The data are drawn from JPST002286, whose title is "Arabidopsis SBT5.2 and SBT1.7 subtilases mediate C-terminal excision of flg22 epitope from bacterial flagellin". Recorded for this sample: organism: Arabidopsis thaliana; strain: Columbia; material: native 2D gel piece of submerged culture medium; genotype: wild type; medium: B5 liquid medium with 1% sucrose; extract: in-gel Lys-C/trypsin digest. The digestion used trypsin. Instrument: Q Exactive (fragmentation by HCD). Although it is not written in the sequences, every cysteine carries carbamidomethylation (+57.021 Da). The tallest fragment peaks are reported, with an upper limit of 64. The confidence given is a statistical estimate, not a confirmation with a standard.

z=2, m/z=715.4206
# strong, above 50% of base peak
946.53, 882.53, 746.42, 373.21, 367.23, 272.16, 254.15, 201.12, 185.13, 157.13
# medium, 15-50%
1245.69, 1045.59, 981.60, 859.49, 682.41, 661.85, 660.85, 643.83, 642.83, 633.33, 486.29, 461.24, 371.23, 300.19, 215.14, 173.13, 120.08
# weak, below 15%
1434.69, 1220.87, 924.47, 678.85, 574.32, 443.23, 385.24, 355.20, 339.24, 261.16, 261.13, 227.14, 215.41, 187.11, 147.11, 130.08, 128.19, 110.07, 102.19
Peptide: AISLVSLLM[Oxidation]LPEK (almost certain)
Calculated monoisotopic mass: 1428.8262 Da
Precursor mass error: +0.3 ppm
Share of listed intensity explained: 77%
Bond coverage: 10 of 12
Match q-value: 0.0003
Protein: Probable beta-D-xylosidase 6 (BXL6, Q9LXA8)
Protein positions: 53-65
Measured neutral mass: 1428.827 Da
Stretches of unproven order: A1-I2, P11-E12
Labelled peaks:
130.08,y1-NH3
147.11,y1
157.13,a2
173.13,int. IS-CO
185.13,b2
187.11,int. VS
201.12,int. IS
254.15,b3-H2O
261.13,int. LM[Oxidation]
272.16,b3
300.19,int. SLV
355.20,y3-H2O
367.23,b4-H2O
373.21,y3
385.24,b4
461.24,int. SLLM[Oxidation]
486.29,y4
633.33,y5
682.41,y6-CH4SO
746.42,y6
859.49,y7
882.53,y8-CH4SO
946.53,y8
981.60,y9-CH4SO
1045.59,y9
1245.69,y11